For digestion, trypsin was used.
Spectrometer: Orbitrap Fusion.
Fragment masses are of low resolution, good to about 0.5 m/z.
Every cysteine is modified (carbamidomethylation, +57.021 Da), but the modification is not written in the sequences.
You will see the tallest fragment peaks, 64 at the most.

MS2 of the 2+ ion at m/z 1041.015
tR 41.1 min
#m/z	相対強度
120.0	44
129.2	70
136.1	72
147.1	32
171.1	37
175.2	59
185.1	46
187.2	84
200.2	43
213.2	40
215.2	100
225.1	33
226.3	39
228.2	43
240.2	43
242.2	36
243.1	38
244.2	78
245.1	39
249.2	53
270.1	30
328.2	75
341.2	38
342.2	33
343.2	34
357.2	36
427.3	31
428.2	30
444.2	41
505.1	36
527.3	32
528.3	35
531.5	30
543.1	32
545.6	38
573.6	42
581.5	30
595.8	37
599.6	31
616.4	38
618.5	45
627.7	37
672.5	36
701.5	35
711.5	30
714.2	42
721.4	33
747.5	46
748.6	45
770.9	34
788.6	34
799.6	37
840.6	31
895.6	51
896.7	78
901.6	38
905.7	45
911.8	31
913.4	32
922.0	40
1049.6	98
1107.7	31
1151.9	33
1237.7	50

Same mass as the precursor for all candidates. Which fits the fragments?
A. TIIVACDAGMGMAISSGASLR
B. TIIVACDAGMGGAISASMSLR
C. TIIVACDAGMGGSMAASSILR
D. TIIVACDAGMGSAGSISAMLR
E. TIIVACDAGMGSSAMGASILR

Answer: E

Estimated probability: 0.98
Annotation: 175.2 y1 | 187.2 a2 | 215.2 b2 | 270.1 y2-H2O | 328.2 b3 | 427.3 b4 | 616.4 y6 | 747.5 y7 | 901.6 b9 | 905.7 y9 | 1049.6 y11 | 1237.7 y13